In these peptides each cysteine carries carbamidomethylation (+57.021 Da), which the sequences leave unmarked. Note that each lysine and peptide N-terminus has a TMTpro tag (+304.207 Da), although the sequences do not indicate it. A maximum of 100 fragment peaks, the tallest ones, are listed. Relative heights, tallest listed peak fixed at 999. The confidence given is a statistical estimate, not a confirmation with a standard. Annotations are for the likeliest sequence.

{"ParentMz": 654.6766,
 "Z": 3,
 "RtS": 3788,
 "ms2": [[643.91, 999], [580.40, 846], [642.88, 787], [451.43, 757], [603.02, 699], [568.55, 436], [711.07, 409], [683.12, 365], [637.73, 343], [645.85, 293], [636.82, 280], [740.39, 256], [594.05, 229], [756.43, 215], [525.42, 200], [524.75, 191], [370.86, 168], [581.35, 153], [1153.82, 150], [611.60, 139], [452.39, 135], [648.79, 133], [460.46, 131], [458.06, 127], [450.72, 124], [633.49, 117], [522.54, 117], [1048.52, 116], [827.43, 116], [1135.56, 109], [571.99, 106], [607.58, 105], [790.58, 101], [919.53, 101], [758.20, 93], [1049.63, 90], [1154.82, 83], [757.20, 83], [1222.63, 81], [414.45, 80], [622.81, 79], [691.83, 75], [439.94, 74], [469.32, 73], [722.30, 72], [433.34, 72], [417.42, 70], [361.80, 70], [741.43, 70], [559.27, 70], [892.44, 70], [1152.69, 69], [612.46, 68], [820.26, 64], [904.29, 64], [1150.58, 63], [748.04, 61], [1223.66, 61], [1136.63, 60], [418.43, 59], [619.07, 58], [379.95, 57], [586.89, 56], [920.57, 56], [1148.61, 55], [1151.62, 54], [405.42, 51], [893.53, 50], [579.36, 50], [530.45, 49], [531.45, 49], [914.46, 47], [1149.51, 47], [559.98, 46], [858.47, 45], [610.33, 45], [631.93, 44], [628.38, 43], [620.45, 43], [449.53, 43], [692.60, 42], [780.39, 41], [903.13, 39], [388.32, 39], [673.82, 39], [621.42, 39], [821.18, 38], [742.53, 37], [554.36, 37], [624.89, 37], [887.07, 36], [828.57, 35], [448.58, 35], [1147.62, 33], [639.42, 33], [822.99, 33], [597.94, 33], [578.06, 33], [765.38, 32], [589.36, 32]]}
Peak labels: 370.86 y(3)++ | 451.43 y(1)+ | 452.39 y(1)+ 13C | 458.06 y(5)++ | 460.46 b(5)++ | 522.54 y(6)++ | 524.75 b(6)++ | 568.55 b(7)++ | 580.40 y(2)+ or b(2)+ | 586.89 y(7)++ | 603.02 b(8)-H2O++ | 648.79 precursor-H2O+++ | 683.12 b(9)-H2O++ or y(9)-H2O++ | 740.39 y(3)+ | 741.43 y(3)+ 13C | 756.43 b(10)++ or y(10)-H2O++ | 790.58 b(4)+ | 827.43 y(4)+ | 828.57 y(4)+ 13C | 914.46 y(5)+ | 919.53 b(5)+ | 920.57 b(5)+ 13C | 1048.52 b(6)+ | 1049.63 b(6)+ 13C | 1135.56 b(7)+ | 1136.63 b(7)+ 13C | 1222.63 b(8)+ | 1223.66 b(8)+ 13C
Leading candidate: QFPLEESSCEK
Probability: 0.99
Calculated mass: 1961.0061 Da
Precursor error: +0.9 ppm
Share of listed intensity explained: 43%
Bond coverage: 6 of 10
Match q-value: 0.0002
Protein: F-box only protein 38 (FBXO38, Q6PIJ6)
Location: 662-672
Protein's organism: Homo sapiens
Neutral mass: 1961.008 Da

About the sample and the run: The sample comes from Homo sapiens. Conditions of this sample: material: cultured cells; health: pancreatic ductal adenocarcinoma (KRAS mutant); extract: total peptides (global proteome); multiplexed conditions: SCH772984 1 uM vs vehicle (DMSO), 1 h and 24 h; fraction: 16. Proteolysis was carried out with trypsin. Measured on Orbitrap Fusion Lumos (CID). Fragment masses are of low resolution, good to about 0.5 m/z.